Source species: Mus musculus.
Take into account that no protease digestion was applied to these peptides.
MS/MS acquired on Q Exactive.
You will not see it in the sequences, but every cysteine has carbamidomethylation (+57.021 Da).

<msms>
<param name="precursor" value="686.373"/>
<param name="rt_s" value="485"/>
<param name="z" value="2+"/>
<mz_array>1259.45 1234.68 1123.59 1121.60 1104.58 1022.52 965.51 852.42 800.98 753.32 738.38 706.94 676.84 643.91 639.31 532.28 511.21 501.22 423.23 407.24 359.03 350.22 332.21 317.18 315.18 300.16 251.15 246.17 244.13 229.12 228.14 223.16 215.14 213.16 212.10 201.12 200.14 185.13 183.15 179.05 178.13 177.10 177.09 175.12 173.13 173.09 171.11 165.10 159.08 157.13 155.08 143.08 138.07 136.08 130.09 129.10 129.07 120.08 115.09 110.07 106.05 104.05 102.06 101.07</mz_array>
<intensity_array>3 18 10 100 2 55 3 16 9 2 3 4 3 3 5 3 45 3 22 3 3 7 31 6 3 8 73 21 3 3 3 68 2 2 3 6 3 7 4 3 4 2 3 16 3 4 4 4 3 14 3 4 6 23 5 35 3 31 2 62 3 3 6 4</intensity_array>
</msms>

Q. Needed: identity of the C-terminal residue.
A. Arginine (R).

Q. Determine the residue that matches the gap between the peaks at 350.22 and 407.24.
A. That is a gap of 57.02, so it matches glycine (G) (residue mass 57.02).

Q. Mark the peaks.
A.
y_1 +R 175.12
y_3 +FT 423.23
y_5 +TD 639.31
y_6 +V 738.38
y_7 +N 852.42
y_8 +I 965.51
y_9 +G 1022.52
y_10 +V 1121.60
y_11 +L 1234.68
b_2 +HL 251.15
b_3 +V 350.22
b_4 +G 407.24
b_3-H2O 332.21
a_2 223.16
internal GI 171.11
internal VT-CO 173.13
internal IN-CO 200.14
internal VT 201.12
internal LV 213.16
internal IN 228.14
immonium H 110.07
immonium F 120.08

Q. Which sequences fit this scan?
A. HLVGINVTDFTR
Confidence: 99%

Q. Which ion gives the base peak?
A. m/z 1121.60, ion y_10, the last 10 residues (VGINVTDFTR), charge 1+.

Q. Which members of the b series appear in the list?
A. b2, b3 and b4.